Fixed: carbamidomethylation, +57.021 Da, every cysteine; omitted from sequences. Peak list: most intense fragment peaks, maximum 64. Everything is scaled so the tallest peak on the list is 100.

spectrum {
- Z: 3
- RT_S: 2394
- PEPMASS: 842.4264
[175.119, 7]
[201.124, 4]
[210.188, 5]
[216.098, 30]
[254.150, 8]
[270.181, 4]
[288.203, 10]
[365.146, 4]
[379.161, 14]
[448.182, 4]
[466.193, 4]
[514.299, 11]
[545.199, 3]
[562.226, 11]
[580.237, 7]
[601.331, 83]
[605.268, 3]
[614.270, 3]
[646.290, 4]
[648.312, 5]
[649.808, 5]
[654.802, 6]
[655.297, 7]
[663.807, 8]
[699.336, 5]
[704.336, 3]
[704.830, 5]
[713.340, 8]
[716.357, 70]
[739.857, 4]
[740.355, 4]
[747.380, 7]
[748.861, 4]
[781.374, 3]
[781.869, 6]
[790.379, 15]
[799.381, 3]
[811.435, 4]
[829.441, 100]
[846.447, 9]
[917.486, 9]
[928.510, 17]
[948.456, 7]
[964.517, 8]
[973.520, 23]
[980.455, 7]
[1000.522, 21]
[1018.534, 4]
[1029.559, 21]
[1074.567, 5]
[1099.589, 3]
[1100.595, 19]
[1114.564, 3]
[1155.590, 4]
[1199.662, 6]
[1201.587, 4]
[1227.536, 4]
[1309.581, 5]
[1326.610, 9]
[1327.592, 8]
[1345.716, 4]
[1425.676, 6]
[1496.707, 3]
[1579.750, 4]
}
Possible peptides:
1. TNYSNPPTHGGTVVATVLN(+0.98)SPELR (99%)
Mods: deamidation on N19
Chemical formula: C109H173N31O38
Precursor mass error: +0.6 ppm
Matched intensity: 82%
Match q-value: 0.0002
Taxon: Cupriavidus necator
Observed mass: 2524.257 Da
Order taken from the database: T1-N2, P6-T12, P21-E22
Fragment assignments: 175.119 is y1 | 201.124 is internal-TV | 216.098 is b2 | 270.181 is internal-VVA | 288.203 is y2 | 365.146 is internal-NYS | 379.161 is b3 | 448.182 is b4-H2O | 466.193 is b4 | 514.299 is y4 | 562.226 is b5-H2O | 580.237 is b5 | 601.331 is y5 | 605.268 is b12-H2O++ | 614.270 is b12++ | 654.802 is b13-H2O++ | 655.297 is b13-NH3++ | 663.807 is b13++ | 699.336 is y6-NH3 | 704.336 is b14-H2O++ | 704.830 is b14-NH3++ | 713.340 is b14++ | 716.357 is y6 | 739.857 is b15-H2O++ | 740.355 is b15-H2O++ isotope | 748.861 is b15++ | 790.379 is b16-H2O++ | 799.381 is b16++ | 811.435 is y7-H2O | 829.441 is y7 | 928.510 is y8 | 964.517 is y19-H2O++ | 973.520 is y19++ | 1029.559 is y9 | 1100.595 is y10 | 1155.590 is y22++ | 1199.662 is y11 | 1227.536 is b12 | 1309.581 is b13-NH3 | 1326.610 is b13 | 1425.676 is b14 | 1496.707 is b15 | 1579.750 is b16-H2O

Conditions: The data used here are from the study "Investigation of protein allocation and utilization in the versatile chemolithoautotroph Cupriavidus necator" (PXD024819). Organism(s): Cupriavidus necator H16. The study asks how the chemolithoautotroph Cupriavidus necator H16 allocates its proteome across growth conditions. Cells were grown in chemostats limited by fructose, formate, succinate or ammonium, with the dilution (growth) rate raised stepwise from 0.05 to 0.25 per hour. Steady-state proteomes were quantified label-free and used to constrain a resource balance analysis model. Proteins were subjected to digestion with trypsin. The measurements used Q Exactive HF as the mass spectrometer and HCD for fragmentation.